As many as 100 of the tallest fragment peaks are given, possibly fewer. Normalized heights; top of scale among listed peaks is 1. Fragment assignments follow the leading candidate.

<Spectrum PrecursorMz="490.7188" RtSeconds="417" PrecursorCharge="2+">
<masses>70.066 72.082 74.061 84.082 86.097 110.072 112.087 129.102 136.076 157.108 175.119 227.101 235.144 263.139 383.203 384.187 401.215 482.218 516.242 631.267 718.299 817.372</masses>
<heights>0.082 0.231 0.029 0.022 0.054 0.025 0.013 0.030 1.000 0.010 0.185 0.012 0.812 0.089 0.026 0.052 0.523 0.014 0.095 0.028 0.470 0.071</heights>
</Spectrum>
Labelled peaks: 70.066 = imm(P), 72.082 = imm(V), 112.087 = imm(R-NH3), 136.076 = imm(Y), 157.108 = y1-H2O, 175.119 = y1, 227.101 = internal PE, 235.144 = a2, 263.139 = b2, 383.203 = y3-H2O, 384.187 = y3-NH3, 401.215 = y3, 516.242 = y4, 631.267 = y5, 718.299 = y6, 817.372 = y7
Peptide: YVSDDPER - 0.99
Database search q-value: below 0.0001 | Protein: Alginate export domain-containing protein (MXAN_0219, Q1DFS2) | Position in protein: 409-416 | Organism: Myxococcus xanthus | Observed mass: 979.423 Da | Order not fixed by the main ion series: P6-E7

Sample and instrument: Source organism: Myxococcus xanthus DK 1622. Conditions of this sample: strain: DK1622 derivative. Digestion protease: trypsin. The instrument used was Q Exactive.